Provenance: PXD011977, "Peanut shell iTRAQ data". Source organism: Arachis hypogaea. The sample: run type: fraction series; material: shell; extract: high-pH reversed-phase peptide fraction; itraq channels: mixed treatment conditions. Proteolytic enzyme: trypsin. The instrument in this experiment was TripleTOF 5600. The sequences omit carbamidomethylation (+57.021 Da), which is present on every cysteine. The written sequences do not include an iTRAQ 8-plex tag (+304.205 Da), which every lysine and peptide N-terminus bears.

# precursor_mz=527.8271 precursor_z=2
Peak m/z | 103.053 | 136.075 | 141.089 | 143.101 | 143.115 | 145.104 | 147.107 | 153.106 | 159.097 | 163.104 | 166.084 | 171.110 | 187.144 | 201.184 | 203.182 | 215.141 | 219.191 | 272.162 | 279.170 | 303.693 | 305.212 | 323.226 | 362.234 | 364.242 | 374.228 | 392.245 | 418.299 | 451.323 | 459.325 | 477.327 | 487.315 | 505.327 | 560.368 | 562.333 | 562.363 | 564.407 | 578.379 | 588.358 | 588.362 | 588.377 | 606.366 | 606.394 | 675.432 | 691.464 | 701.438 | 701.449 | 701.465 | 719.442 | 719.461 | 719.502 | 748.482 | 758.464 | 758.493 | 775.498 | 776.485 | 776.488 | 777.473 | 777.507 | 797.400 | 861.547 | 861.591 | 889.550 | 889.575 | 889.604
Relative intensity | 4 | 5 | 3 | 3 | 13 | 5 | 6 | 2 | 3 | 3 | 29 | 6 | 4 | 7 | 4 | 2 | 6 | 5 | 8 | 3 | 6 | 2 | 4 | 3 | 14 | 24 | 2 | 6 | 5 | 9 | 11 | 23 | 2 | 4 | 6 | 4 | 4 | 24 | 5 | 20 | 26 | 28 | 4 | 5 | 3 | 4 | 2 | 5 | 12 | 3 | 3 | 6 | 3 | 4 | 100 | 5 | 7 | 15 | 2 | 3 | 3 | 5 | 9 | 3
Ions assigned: 166.084 [y1], 187.144 [LT-CO internal], 215.141 [LT internal], 272.162 [TLG internal], 279.170 [y2], 305.212 [whole tag], 392.245 [b1], 477.327 [a2], 487.315 [b2-H2O], 505.327 [b2], 578.379 [a3], 588.362 [b3-H2O], 606.366 [b3], 691.464 [a4], 701.449 [b4-H2O], 719.461 [b4], 748.482 [a5], 758.464 [b5-H2O], 776.485 [b5], 889.575 [b6]
Rank 1: SLTLGLF
Reliability: low, 50%
Runners-up: SITIGIF (low, 50%)
The I/L forms fit the peaks equally well.
Observed mass: 1053.640 Da